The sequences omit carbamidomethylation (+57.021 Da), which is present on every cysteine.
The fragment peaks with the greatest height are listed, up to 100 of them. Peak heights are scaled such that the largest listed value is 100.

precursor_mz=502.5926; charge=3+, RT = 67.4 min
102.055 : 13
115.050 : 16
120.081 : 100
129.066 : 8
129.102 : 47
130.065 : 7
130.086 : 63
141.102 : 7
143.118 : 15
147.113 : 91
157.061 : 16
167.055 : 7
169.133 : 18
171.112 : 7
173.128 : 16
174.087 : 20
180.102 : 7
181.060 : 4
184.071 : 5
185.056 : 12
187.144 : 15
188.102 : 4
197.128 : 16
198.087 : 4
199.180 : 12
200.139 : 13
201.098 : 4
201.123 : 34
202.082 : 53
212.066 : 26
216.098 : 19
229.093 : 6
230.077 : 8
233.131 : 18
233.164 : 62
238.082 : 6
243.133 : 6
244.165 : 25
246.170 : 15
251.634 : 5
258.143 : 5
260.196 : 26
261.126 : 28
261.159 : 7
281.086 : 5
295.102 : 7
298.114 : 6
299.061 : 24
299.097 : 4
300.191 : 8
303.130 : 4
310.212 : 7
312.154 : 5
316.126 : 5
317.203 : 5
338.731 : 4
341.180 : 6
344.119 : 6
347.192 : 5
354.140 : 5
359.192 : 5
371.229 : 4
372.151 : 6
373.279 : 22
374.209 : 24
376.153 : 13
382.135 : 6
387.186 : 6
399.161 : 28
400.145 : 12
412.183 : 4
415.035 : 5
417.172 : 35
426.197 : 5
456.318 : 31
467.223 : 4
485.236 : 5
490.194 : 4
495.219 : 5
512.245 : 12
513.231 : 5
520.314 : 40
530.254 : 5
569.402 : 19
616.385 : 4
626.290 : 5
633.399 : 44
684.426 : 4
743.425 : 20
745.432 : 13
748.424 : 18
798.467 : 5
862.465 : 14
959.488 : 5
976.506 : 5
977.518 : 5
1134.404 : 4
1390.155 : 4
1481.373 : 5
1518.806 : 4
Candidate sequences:
- NSNTLNNDIM[Oxidation]LIK, near certain
Mods: oxidation on M10; Precursor error: +0.3 ppm; Intensity explained: 49%; Bonds covered: 11 of 12; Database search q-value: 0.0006; Source protein: Serine protease 1 (PRSS1, P00760); Position in protein: 100-112; Species: Bos taurus; Observed mass: 1504.756 Da; Order not fixed by the main ion series: N1-S2
Fragment ions: 129.102: y(1)-H2O, 130.086: y(1)-NH3, 147.113: y(1), 174.087: a(2), 184.071: b(2)-H2O, 185.056: b(2)-NH3, 187.144: y(3)++, 202.082: b(2), 260.196: y(2), 298.114: b(3)-H2O, 299.097: b(3)-NH3, 303.130: int. SNT, 316.126: b(3), 317.203: y(5)++, 344.119: int. NND, 373.279: y(3), 374.209: int. IM[Oxidation]L, 376.153: int. DIM[Oxidation], 399.161: b(4)-H2O, 400.145: b(4)-NH3, 417.172: b(4), 456.318: y(4)-CH4SO, 490.194: int. NDIM[Oxidation], 512.245: b(5)-H2O, 513.231: b(5)-NH3, 520.314: y(4), 530.254: b(5), 569.402: y(5)-CH4SO, 626.290: b(6)-H2O, 633.399: y(5), 684.426: y(6)-CH4SO, 748.424: y(6), 798.467: y(7)-CH4SO, 862.465: y(7), 959.488: y(8)-NH3, 976.506: y(8)

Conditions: Sample organism: Brugia malayi. Sample details: material: whole worms; time: adult female; treatment: PNGase F deglycosylation in 18O water; extract: total tryptic peptides (no enrichment). Peptides were produced with trypsin as the protease. Instrument and fragmentation method: Q Exactive, HCD.